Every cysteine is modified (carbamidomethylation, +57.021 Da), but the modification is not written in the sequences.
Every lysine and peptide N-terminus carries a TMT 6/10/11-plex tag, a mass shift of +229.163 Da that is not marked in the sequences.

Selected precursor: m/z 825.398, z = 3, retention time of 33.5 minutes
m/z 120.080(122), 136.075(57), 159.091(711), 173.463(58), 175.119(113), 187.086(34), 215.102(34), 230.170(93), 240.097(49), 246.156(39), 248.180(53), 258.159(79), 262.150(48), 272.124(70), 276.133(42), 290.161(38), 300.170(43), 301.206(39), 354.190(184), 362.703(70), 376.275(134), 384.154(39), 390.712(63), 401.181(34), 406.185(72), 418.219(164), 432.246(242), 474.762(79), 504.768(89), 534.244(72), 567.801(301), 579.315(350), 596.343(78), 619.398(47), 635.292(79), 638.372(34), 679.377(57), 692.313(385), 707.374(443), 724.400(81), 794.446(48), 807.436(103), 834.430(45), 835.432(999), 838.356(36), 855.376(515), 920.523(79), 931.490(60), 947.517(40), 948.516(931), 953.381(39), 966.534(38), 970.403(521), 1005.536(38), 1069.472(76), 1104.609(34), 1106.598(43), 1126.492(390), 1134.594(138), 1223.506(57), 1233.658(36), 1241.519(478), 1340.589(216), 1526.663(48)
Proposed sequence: AMFQQLWVDGVDYGTQCAR
Confidence: confident, 99%
Elemental formula: C106[13C]4H165N28[15N]O32S2; Monoisotopic mass: 2473.1721 Da; Cleavages seen: 18 of 18; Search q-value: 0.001; Taxon: Chaetomium thermophilum; Termini: one end was not made by the enzyme; Residues the ladder does not order: none
Peak identities:
835.432  b_5
948.516  b_6
159.091  Imm-W
970.403  y_8
855.376  y_7
1241.519  y_11
707.374  b_4
1126.492  y_10
692.313  y_6
579.315  b_3
432.246  b_2
1340.589  y_12
1134.594  b_7
120.080  Imm-F
175.119  y_1
807.436  a_5
230.170  whole tag
920.523  a_6
635.292  y_5
1069.472  y_9
406.185  y_3
534.244  y_4
272.124  internal VDG
931.490  b_6-NH3
136.075  Imm-Y
679.377  a_4
1223.506  y_11-H2O
1526.663  y_13
300.170  internal LW
1106.598  a_7
276.133  internal FQ
301.206  b_1
953.381  y_8-NH3
246.156  y_2
838.356  y_7-NH3
1233.658  b_8
401.181  internal WVD
215.102  internal VD

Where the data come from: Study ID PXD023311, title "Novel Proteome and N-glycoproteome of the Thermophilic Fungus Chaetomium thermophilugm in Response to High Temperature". The biological material was derived from Thermochaetoides thermophila. Sample conditions: strain: CGMCC 3.17990; material: mycelium; medium: CCM medium; time: 3 days growth; temperature: 30, 50 and 55 °C mixed in one TMT set; fraction: 13. Proteolysis: trypsin. Fragmentation: HCD; instrument: Q Exactive Plus.